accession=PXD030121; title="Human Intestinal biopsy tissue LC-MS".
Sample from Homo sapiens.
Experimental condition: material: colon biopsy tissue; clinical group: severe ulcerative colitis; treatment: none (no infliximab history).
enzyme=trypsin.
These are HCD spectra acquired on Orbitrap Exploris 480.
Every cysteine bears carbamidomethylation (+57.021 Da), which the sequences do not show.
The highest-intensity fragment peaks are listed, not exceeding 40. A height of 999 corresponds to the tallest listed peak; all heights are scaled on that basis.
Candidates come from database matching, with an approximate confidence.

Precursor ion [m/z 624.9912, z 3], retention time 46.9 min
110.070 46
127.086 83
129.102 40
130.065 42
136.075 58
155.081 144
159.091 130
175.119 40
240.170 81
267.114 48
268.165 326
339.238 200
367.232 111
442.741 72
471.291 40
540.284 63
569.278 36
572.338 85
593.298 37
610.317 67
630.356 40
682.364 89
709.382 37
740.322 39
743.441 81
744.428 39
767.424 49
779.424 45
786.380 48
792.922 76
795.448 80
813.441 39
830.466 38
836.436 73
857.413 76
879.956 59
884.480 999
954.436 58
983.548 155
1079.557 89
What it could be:
- EFHTTGLAWSK[Carbamyl]TGPVAK (confidence 40%)
- something unlisted (confidence 60%)
Observed mass: 1871.952 Da
Labelled peaks:
110.070 46 Imm-H
127.086 83 ?
129.102 40 y1-H2O+
130.065 42 ?
136.075 58 ?
155.081 144 ?
159.091 130 Imm-W
175.119 40 ?
240.170 81 ?
267.114 48 ?
268.165 326 ?
339.238 200 ?
367.232 111 ?
442.741 72 ?
471.291 40 y5+
540.284 63 ?
569.278 36 ?
572.338 85 y6+
593.298 37 ?
610.317 67 ?
630.356 40 ?
682.364 89 ?
709.382 37 ?
740.322 39 ?
743.441 81 y7+
744.428 39 ?
767.424 49 ?
779.424 45 ?
786.380 48 b7+
792.922 76 ?
795.448 80 ?
813.441 39 y8-NH3+
830.466 38 y8+
836.436 73 ?
857.413 76 b8+
879.956 59 ?
884.480 999 ?
954.436 58 ?
983.548 155 ?
1079.557 89 ?